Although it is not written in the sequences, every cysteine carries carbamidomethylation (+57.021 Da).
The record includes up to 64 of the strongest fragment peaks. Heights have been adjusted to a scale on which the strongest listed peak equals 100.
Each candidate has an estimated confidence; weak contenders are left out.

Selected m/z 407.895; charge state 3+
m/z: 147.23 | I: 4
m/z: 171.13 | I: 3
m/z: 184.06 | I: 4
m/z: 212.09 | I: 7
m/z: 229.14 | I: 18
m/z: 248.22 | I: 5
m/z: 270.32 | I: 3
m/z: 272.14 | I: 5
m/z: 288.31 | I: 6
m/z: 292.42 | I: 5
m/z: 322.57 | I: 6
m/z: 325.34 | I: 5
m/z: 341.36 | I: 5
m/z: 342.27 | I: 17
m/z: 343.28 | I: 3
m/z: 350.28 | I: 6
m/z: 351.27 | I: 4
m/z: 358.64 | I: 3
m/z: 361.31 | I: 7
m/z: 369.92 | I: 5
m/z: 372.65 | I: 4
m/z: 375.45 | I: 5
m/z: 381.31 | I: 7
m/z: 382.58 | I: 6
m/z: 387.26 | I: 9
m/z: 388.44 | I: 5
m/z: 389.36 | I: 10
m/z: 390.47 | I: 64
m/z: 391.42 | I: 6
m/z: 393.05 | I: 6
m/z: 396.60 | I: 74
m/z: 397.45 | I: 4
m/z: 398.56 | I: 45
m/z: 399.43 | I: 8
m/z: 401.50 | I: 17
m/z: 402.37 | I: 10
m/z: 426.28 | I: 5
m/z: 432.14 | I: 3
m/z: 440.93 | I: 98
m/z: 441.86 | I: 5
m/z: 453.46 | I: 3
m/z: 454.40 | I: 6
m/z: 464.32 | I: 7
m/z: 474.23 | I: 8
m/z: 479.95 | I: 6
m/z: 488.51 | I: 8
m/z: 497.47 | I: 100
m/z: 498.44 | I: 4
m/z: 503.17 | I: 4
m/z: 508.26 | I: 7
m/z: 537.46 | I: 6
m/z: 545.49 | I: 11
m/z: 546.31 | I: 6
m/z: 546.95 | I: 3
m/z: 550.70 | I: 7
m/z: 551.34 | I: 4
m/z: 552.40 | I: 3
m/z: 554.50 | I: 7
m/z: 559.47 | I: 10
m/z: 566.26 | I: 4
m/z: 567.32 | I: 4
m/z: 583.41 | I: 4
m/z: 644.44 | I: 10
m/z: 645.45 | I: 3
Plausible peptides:
1. NNITPLHVASR: 99%
Modified residues: none
Calculated mass: 1220.6626 Da
Share of listed intensity explained: 41%
Bond coverage: 3 of 10
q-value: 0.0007
Protein's organism: Magallana gigas
Stretches of unproven order: P5-R11
Marked peaks:
m/z: 147.23 | I: 4 | annotation: n/a
m/z: 171.13 | I: 3 | annotation: n/a
m/z: 184.06 | I: 4 | annotation: n/a
m/z: 212.09 | I: 7 | annotation: n/a
m/z: 229.14 | I: 18 | annotation: b2
m/z: 248.22 | I: 5 | annotation: n/a
m/z: 270.32 | I: 3 | annotation: n/a
m/z: 272.14 | I: 5 | annotation: n/a
m/z: 288.31 | I: 6 | annotation: n/a
m/z: 292.42 | I: 5 | annotation: n/a
m/z: 322.57 | I: 6 | annotation: n/a
m/z: 325.34 | I: 5 | annotation: n/a
m/z: 341.36 | I: 5 | annotation: n/a
m/z: 342.27 | I: 17 | annotation: b3
m/z: 343.28 | I: 3 | annotation: n/a
m/z: 350.28 | I: 6 | annotation: n/a
m/z: 351.27 | I: 4 | annotation: n/a
m/z: 358.64 | I: 3 | annotation: n/a
m/z: 361.31 | I: 7 | annotation: n/a
m/z: 369.92 | I: 5 | annotation: n/a
m/z: 372.65 | I: 4 | annotation: n/a
m/z: 375.45 | I: 5 | annotation: n/a
m/z: 381.31 | I: 7 | annotation: n/a
m/z: 382.58 | I: 6 | annotation: n/a
m/z: 387.26 | I: 9 | annotation: n/a
m/z: 388.44 | I: 5 | annotation: n/a
m/z: 389.36 | I: 10 | annotation: n/a
m/z: 390.47 | I: 64 | annotation: y7(2+)
m/z: 391.42 | I: 6 | annotation: n/a
m/z: 393.05 | I: 6 | annotation: n/a
m/z: 396.60 | I: 74 | annotation: n/a
m/z: 397.45 | I: 4 | annotation: n/a
m/z: 398.56 | I: 45 | annotation: n/a
m/z: 399.43 | I: 8 | annotation: n/a
m/z: 401.50 | I: 17 | annotation: n/a
m/z: 402.37 | I: 10 | annotation: n/a
m/z: 426.28 | I: 5 | annotation: n/a
m/z: 432.14 | I: 3 | annotation: n/a
m/z: 440.93 | I: 98 | annotation: y8(2+)
m/z: 441.86 | I: 5 | annotation: n/a
m/z: 453.46 | I: 3 | annotation: n/a
m/z: 454.40 | I: 6 | annotation: n/a
m/z: 464.32 | I: 7 | annotation: n/a
m/z: 474.23 | I: 8 | annotation: n/a
m/z: 479.95 | I: 6 | annotation: n/a
m/z: 488.51 | I: 8 | annotation: n/a
m/z: 497.47 | I: 100 | annotation: y9(2+)
m/z: 498.44 | I: 4 | annotation: n/a
m/z: 503.17 | I: 4 | annotation: n/a
m/z: 508.26 | I: 7 | annotation: n/a
m/z: 537.46 | I: 6 | annotation: n/a
m/z: 545.49 | I: 11 | annotation: y10-H2O(2+)
m/z: 546.31 | I: 6 | annotation: n/a
m/z: 546.95 | I: 3 | annotation: n/a
m/z: 550.70 | I: 7 | annotation: n/a
m/z: 551.34 | I: 4 | annotation: n/a
m/z: 552.40 | I: 3 | annotation: n/a
m/z: 554.50 | I: 7 | annotation: n/a
m/z: 559.47 | I: 10 | annotation: n/a
m/z: 566.26 | I: 4 | annotation: n/a
m/z: 567.32 | I: 4 | annotation: n/a
m/z: 583.41 | I: 4 | annotation: n/a
m/z: 644.44 | I: 10 | annotation: n/a
m/z: 645.45 | I: 3 | annotation: n/a

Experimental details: Source species: Magallana gigas. Digest: trypsin. Expect fragment mass errors of up to 0.5 m/z.